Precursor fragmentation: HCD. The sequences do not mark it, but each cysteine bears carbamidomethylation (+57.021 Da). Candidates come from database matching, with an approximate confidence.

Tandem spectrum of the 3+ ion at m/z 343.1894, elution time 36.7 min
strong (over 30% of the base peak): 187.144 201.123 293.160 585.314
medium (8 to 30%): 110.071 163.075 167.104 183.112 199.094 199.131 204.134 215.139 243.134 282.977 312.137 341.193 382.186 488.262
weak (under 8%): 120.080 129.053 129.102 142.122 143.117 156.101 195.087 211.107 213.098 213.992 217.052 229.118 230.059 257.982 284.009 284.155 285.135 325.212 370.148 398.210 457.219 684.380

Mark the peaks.
mz,ion
204.134,y2 +GK
341.193,y3 +H
488.262,y4 +F
585.314,y5 +P
293.160,y5++
684.380,y6 +V
215.139,b2 +TI
129.102,y1-H2O
398.210,y7-H2O++
187.144,a2
195.087,int. HG
201.123,int. EV-CO
211.107,int. EV-H2O
229.118,int. EV
243.134,int. IE
285.135,int. FH
382.186,int. PFH
110.071,Imm-H
120.080,Imm-F

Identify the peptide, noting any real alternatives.
- TIEVPFHGK, probability 99%

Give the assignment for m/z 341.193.
m/z 341.193 is identified as y3, representing the last 3 residues (HGK), charge 1+.

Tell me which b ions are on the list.
b2.